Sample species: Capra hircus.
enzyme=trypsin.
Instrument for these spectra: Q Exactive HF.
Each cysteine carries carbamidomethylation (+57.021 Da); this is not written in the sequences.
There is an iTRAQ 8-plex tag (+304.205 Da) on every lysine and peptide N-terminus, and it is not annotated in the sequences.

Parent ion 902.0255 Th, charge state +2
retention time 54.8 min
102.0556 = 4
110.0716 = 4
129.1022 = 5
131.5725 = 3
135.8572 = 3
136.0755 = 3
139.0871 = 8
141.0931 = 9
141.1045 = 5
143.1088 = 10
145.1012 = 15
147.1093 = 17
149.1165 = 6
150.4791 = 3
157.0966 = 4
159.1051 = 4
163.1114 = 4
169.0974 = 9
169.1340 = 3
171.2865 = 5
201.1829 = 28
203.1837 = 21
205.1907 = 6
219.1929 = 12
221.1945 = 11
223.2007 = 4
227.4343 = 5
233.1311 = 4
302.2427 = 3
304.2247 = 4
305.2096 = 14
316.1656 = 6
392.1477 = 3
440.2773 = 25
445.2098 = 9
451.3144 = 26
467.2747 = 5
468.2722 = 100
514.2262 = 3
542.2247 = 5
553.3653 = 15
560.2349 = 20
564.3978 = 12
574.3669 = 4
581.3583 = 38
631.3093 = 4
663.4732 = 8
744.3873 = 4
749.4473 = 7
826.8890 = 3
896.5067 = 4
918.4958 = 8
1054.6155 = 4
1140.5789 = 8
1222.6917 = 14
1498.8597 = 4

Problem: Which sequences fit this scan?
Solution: YLPAFEN[Deamidated]VLK
P(correct): 98%
Next best: none

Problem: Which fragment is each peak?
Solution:
- 451.3144: y1
- 564.3978: y2
- 663.4732: y3
- 1054.6155: y6
- 1222.6917: y8
- 468.2722: b1
- 581.3583: b2
- 749.4473: b4
- 896.5067: b5
- 1140.5789: b7
- 440.2773: a1
- 553.3653: a2
- 169.0974: int PA
- 316.1656: int PAF
- 560.2349: int PAFEN[Deamidated]
- 102.0556: imm. E
- 136.0755: imm. Y
- 305.2096: cleaved tag

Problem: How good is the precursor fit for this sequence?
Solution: The m/z calculates to 902.0292, so the error is -4.2 ppm.

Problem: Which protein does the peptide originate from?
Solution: Glutathione S-transferase (GSTA3, A0A097KUQ8), residues 132 to 141 (not unique: other genes encoding it, 1).

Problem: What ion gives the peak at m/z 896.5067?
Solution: The peak at m/z 896.5067 is b5: the first 5 residues (YLPAF), charge 1+.